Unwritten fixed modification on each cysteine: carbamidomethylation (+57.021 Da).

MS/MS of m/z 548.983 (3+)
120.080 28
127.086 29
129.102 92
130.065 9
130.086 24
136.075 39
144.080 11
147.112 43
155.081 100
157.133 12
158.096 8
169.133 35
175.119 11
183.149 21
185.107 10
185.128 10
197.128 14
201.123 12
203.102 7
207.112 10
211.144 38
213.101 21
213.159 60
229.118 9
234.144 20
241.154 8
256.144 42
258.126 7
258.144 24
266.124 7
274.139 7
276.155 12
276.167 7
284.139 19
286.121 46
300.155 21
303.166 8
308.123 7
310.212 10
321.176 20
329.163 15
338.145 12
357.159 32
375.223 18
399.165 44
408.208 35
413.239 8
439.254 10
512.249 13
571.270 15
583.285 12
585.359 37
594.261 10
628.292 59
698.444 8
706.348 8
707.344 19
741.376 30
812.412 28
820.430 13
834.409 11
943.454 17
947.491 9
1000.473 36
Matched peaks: 147.112 is y1, 276.155 is y2, 375.223 is y3, 585.359 is y5, 698.444 is y6, 241.154 is b2, 706.348 is b6, 834.409 is b7, 947.491 is b8, 129.102 is y1-H2O, 130.086 is y1-NH3, 258.144 is y2-H2O, 213.159 is a2
Proposed peptide: [Delta:H(2)C(2)]-TLAEHQQLIPLVEK
Confidence: probable, 85%
Not ruled out: anything else, unlikely, 15%
Calculated monoisotopic mass: 1643.9247 Da; Matched intensity: 25%; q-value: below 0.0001; Source protein: Ubiquitin carboxyl-terminal hydrolase isozyme L5 (UCHL5, Q9Y5K5); Order taken from the database: T1-L2, A3-Q6, P10-L11

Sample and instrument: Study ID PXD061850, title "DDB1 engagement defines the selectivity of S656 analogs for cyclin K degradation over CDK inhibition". Biological source: Homo sapiens. Sample conditions: strain: OCI-AML5; material: cells. Peptides were generated by digestion with trypsin. Setup: Q Exactive HF, HCD.